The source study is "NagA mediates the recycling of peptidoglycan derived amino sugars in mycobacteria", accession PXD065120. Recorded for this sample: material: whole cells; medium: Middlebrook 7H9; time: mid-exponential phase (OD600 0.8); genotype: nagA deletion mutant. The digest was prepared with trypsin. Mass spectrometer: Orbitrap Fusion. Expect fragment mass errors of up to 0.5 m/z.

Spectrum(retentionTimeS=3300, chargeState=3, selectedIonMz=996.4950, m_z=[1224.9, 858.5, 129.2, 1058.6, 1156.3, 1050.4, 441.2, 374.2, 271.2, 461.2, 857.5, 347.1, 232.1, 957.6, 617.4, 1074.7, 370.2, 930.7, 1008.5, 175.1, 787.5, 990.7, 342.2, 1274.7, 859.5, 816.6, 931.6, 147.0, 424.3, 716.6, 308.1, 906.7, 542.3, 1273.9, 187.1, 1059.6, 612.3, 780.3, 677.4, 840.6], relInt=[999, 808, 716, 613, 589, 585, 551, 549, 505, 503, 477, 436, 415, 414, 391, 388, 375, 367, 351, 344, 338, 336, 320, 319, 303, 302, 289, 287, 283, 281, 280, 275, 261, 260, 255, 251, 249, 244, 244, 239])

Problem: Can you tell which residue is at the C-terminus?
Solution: K = lysine.

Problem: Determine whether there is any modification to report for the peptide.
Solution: Negative.

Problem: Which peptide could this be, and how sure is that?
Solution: GVNVAVHYNSASTEADADKTVAAVQDAGVK - firm, 99%

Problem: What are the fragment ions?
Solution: a2 or y1-H2O 129.2, y1 147.0, b3 271.2, b4 370.2, y4 374.2, b5-NH3 424.3, b5 441.2, y6 617.4, b7 677.4, y7 or y22³⁺ 716.6, y16²⁺ 780.3, y8 787.5, b8 or y9-H2O 840.6, y9 858.5, y9 iso1 859.5, y27³⁺ 906.7, y10 957.6, precursor-H2O³⁺ 990.7, y11 1058.6, y11 iso1 1059.6, y22²⁺ 1074.7, y23²⁺ 1156.3, y24²⁺ 1224.9, y25²⁺ 1273.9

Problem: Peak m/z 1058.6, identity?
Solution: The ion y11 accounts for m/z 1058.6: the last 11 residues (TVAAVQDAGVK), charge 1+.